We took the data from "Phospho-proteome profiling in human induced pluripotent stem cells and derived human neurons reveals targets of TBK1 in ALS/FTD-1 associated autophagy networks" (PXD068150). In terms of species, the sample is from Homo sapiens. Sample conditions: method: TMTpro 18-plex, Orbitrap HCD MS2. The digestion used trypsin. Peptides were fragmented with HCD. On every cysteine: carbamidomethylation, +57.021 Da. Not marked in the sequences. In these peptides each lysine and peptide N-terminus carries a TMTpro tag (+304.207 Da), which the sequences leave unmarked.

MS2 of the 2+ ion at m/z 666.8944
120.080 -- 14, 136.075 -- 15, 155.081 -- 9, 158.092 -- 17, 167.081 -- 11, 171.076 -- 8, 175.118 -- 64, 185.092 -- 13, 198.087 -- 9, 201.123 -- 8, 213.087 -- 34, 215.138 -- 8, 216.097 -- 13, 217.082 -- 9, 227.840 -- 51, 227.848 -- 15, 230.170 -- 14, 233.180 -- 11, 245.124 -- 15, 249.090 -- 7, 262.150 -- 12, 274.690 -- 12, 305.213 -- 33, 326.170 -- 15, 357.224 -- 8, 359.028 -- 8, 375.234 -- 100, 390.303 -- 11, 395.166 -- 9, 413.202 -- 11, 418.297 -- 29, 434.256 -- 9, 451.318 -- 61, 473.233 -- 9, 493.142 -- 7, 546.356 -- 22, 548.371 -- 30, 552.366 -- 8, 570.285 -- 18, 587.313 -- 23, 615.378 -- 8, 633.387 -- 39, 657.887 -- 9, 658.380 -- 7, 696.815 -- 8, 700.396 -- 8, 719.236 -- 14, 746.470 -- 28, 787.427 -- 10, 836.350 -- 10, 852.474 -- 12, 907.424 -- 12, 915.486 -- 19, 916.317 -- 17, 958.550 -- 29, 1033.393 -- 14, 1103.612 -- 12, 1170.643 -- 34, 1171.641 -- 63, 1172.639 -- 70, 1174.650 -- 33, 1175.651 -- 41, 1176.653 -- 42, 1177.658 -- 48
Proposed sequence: IQSLPDLSR (99%)
Theoretical neutral mass: 1331.7734 Da
Precursor error: +0.7 ppm
Matched intensity: 40%
Bonds covered: 7 of 8
Source protein: Regulation of nuclear pre-mRNA domain-containing protein 1A (RPRD1A, Q96P16)
Location: 283-291
Species: Homo sapiens
Measured neutral mass: 1331.774 Da
Interpreted peaks: 158.092 -> y1-NH3+, 175.118 -> y1+, 245.124 -> y2-NH3+, 262.150 -> y2+, 305.213 -> tag ion, 326.170 -> LPD internal, 357.224 -> y3-H2O+, 375.234 -> y3+, 390.303 -> a1+, 413.202 -> SLPD internal, 418.297 -> b1+, 473.233 -> y4-NH3+, 546.356 -> b2+, 570.285 -> y5-NH3+, 587.313 -> y5+, 615.378 -> b3-H2O+, 633.387 -> b3+, 657.887 -> p-H2O++, 658.380 -> p-NH3++, 700.396 -> y6+, 746.470 -> b4+, 787.427 -> y7+, 915.486 -> y8+, 958.550 -> b6+